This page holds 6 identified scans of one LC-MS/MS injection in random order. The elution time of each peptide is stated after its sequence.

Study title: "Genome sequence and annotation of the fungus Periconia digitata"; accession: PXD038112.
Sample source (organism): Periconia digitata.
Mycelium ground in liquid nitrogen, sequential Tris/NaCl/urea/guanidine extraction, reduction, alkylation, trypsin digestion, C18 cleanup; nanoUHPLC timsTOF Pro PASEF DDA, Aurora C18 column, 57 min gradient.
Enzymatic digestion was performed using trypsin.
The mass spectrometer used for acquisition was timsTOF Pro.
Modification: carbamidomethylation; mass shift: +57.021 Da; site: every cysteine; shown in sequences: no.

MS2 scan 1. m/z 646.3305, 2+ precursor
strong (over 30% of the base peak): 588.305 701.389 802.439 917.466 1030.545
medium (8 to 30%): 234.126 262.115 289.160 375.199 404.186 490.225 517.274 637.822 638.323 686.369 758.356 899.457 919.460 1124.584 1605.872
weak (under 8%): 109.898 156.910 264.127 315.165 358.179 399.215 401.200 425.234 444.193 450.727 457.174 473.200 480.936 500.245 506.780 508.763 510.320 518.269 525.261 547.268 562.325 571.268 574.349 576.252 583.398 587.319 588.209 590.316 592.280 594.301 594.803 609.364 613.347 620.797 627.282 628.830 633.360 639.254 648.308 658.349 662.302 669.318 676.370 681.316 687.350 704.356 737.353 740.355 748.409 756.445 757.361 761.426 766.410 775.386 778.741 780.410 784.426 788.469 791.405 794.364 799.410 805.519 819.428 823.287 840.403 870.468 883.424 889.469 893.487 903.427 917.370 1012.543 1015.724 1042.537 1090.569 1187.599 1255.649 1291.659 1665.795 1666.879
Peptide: NFLDTLALN(deam)NR (confidence 95%)
What each peak is: a2 234.126, b2 262.115, y2 289.160, b3-NH3 358.179, b3 375.199, internal DTLA 401.200, y3 404.186, y8-NH3^2+ 450.727, b4-NH3 473.200, b4 490.225, y4-NH3 500.245, y4 517.274, y5 588.305, parent-NH3^2+ 637.822, y6 701.389, b6 704.356, b7-NH3 758.356, b7 775.386, y7-H2O 784.426, y7 802.439, b8-H2O 870.468, y8-H2O 899.457, y8 917.466, y9-H2O 1012.543, y9 1030.545, parent 1291.659
RT (min): 35.7

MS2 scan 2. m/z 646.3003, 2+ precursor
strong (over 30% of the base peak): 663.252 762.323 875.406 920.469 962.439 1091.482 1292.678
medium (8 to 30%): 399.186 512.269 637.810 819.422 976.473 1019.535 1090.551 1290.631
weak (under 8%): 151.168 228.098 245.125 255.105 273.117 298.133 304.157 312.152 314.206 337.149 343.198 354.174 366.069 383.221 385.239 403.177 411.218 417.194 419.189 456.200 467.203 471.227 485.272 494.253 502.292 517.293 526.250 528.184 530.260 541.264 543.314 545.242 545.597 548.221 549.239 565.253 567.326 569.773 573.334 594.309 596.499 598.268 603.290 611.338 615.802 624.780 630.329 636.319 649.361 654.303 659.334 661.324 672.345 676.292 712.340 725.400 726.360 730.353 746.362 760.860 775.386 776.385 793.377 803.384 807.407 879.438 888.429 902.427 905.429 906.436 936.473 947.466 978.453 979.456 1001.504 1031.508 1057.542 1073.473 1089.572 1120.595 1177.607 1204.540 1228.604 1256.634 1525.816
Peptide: SLESIVDEDER (confidence 99%)
What each peak is: y2 304.157, b3-H2O 312.152, b4-H2O 399.186, b4 417.194, y3 419.189, b5-H2O 512.269, y4 548.221, b6-H2O 611.338, y5 663.252, b7-H2O 726.360, y6 762.323, y7 875.406, y8 962.439, y9-H2O 1073.473, y9 1091.482, y10 1204.540
RT (min): 24.9

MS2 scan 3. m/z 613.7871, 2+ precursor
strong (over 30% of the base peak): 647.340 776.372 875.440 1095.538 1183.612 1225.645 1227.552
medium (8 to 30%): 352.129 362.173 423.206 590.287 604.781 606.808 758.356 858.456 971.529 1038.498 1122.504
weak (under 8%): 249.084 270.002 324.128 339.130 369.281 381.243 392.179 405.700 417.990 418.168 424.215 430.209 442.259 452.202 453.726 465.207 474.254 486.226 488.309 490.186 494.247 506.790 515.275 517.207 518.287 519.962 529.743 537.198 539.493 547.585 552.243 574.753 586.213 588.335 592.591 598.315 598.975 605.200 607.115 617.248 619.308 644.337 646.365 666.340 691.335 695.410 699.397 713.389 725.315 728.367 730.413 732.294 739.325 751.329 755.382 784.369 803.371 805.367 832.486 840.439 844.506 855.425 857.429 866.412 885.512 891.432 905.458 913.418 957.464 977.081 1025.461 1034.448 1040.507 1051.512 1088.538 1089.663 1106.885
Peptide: MGYVEEETLR (confidence 99%)
What each peak is: b3 352.129, internal YVE 392.179, y4 518.287, parent-H2O^2+ 604.781, y5 647.340, y6-H2O 758.356, y6 776.372, y7-H2O 857.429, y7 875.440, b9-H2O 1034.448, y8 1038.498, y9 1095.538
RT (min): 20.3

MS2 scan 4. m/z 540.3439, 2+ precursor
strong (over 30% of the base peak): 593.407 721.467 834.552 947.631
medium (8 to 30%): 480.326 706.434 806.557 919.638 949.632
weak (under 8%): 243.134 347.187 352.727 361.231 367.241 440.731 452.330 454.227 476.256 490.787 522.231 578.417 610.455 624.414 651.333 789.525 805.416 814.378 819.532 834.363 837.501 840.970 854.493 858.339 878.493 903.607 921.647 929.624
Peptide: RPLILQLIN (confidence 99%)
What each peak is: b6-NH3^2+ 352.727, b6^2+ 361.231, b3 367.241, a4 452.330, b4 480.326, b5 593.407, b6 721.467, a7 806.557, b7 834.552, a8 919.638, b8-H2O 929.624, b8 947.631
RT (min): 36.0

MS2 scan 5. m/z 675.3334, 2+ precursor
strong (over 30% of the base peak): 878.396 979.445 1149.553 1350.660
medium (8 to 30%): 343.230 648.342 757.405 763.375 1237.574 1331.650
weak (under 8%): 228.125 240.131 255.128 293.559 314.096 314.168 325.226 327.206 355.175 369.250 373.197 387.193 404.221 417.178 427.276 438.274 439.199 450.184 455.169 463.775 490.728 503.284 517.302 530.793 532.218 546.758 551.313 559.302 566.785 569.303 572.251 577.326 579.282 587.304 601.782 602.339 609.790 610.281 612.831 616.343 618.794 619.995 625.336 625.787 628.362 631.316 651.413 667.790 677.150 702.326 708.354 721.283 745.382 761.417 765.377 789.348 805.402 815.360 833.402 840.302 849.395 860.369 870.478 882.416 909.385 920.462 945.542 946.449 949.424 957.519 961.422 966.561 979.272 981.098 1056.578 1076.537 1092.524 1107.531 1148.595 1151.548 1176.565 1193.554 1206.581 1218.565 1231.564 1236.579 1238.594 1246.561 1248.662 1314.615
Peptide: LSGITDDMLQTR (confidence 99%)
What each peak is: b3-H2O 240.131, y3-NH3 387.193, y3 404.221, y4 517.302, y9^2+ 546.758, a6 559.302, b6 587.304, y11-H2O^2+ 609.790, y11-NH3^2+ 610.281, y11^2+ 618.794, y5-NH3 631.316, y5 648.342, b7 702.326, y6 763.375, b8-H2O 815.360, y7 878.396, b9 946.449, y8-H2O 961.422, y8 979.445, y9 1092.524, y10 1149.553, y11-H2O 1218.565, y11 1236.579
RT (min): 28.2

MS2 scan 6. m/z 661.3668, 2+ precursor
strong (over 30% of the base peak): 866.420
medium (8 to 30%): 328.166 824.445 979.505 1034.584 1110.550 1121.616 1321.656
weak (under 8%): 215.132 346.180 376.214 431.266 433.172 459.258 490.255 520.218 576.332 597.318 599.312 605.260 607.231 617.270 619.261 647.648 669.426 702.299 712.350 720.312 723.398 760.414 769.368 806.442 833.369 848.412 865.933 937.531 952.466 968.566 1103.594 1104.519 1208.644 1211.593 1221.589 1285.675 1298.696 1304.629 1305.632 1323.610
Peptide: ISSPITFTVTQK (confidence 99%)
What each peak is: y3 376.214, internal PITF 459.258, y5 576.332, y6 723.398, y7-H2O 806.442, y7 824.445, y8 937.531, y9 1034.584, y10-H2O 1103.594, y10 1121.616, y11 1208.644
RT (min): 29.3